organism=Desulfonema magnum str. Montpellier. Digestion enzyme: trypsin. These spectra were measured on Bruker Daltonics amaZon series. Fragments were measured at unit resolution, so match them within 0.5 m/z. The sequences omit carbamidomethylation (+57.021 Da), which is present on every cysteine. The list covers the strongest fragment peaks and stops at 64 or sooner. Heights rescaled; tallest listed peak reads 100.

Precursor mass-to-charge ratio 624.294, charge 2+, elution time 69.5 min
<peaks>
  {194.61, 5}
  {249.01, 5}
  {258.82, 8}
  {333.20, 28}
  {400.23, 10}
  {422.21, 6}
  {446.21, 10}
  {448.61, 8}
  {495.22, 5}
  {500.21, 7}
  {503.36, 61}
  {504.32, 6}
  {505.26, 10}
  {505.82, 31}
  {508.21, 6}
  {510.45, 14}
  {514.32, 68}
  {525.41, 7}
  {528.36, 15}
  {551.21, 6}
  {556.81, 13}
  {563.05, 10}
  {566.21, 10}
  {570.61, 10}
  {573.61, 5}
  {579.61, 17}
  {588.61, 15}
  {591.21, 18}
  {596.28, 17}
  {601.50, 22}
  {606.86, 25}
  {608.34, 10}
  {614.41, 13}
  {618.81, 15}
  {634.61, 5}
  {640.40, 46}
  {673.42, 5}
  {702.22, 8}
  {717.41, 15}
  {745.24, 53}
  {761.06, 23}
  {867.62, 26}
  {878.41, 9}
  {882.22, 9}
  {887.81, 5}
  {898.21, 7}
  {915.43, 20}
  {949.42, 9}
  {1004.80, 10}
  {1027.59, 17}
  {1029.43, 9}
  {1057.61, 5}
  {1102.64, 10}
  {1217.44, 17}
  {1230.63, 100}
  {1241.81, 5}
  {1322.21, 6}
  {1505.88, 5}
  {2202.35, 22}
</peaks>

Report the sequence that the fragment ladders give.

Taking the precursor at m/z 624.294 with its charge of 2+, we get a neutral mass of 1246.573 Da.

Reading the y ions from the C-terminus, with water plus a proton (19.018) as the start:
y2 333.20: +314.18 = perhaps K/Q + W (order unknown)
y3 446.21: +113.01 = L/I
y4 503.36: +57.15 = G
y5 640.40: +137.04 = H
y7 867.62: +227.22 = perhaps A + R, or K/Q + V, or L/I + N (order unknown)
y8 1027.59: +159.97 = C(+57.02)
Last y -> MH+ (whole peptide): 219.99 = perhaps G + Y (order unknown)

b series (read from the N-terminus; start 1.007, a proton):
b(n) 495.22: +494.21 = residues not identified by this step
b(n) 608.34: +113.12 = L/I
b(n) 745.24: +136.90 = H
b(n) 915.43: +170.19 = perhaps A + V, or G + L/I (order unknown)
From the last b ion to the whole peptide (MH+, less water): 314.14 = perhaps K/Q + W (order unknown)

The complement of y 867.62 lies 114.25 from b 495.22: N

Sequence with mass gaps: {219.99}CNLHGL{314.18}. L stands for leucine or isoleucine, which have the same mass.

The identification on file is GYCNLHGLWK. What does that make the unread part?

219.99 Da is GY, whose residues add up to 220.085.
314.18 Da is WK, whose residues add up to 314.174.
Total: 1246.592 Da calculated, 1246.573 Da from the precursor.

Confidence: 0.99
Peak identities:
514.32 → y8²⁺
503.36 → y4
745.24 → b6
640.40 → y5
333.20 → y2
867.62 → y7
915.43 → b8
591.21 → b5-NH3
1027.59 → y8
596.28 → y9²⁺
717.41 → a6
446.21 → y3
608.34 → b5
551.21 → b9²⁺
504.32 → y4+i
495.22 → b4